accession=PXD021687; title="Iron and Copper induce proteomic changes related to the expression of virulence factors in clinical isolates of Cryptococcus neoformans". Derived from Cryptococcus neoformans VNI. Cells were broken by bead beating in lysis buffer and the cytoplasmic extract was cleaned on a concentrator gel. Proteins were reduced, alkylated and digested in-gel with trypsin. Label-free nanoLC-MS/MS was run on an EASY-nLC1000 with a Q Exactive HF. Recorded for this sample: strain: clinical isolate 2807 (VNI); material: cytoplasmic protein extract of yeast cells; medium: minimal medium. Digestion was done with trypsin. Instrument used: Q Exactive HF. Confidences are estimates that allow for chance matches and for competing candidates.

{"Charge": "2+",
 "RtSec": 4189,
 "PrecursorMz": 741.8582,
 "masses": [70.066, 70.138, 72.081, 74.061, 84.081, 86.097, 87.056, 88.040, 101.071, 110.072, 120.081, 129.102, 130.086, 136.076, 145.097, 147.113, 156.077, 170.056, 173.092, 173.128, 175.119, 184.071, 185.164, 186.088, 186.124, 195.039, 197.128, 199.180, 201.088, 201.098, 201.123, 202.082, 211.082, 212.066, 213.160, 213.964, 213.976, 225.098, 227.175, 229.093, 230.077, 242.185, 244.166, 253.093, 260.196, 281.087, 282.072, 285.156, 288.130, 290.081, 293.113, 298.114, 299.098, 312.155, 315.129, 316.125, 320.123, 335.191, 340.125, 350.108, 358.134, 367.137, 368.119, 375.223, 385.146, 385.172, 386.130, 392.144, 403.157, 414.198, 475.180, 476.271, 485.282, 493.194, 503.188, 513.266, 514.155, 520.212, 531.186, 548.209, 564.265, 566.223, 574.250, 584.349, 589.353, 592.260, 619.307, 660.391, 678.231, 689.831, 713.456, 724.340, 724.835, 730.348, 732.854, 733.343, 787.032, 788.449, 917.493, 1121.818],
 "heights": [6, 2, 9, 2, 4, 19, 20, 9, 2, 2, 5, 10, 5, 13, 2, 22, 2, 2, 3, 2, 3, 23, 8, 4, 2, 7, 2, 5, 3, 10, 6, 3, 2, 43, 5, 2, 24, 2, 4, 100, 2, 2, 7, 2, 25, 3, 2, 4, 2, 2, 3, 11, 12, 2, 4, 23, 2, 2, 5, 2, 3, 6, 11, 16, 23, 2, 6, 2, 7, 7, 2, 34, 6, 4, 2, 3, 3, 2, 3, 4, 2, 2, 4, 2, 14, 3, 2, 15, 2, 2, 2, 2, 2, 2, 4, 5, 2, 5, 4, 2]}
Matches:
* NNSSYEQALTDLK, confident, 99%
Mass error: +1.4 ppm
Source protein: Aldo-keto reductase (CNAG_07801, J9VRB4)
Order not shown by the fragments: none
Explained peaks: 74.061 immonium T | 84.081 immonium K-NH3 | 86.097 immonium L/I | 87.056 a1 | 88.040 immonium D | 101.071 immonium Q | 129.102 y1-H2O | 130.086 y1-NH3 | 136.076 immonium Y | 147.113 y1 | 184.071 int NS-H2O | 201.098 a2 | 202.082 int NS | 211.082 b2-H2O | 212.066 b2-NH3 | 229.093 b2 | 242.185 y2-H2O | 260.196 y2 | 288.130 a3 | 293.113 int YE | 298.114 b3-H2O | 299.098 b3-NH3 | 316.125 b3 | 375.223 y3 | 385.146 b4-H2O | 386.130 b4-NH3 | 403.157 b4 | 476.271 y4 | 548.209 b5-H2O | 566.223 b5 | 589.353 y5 | 660.391 y6 | 678.231 b6-NH3 | 732.854 prec-H2O++ | 733.343 prec-NH3++ | 788.449 y7 | 917.493 y8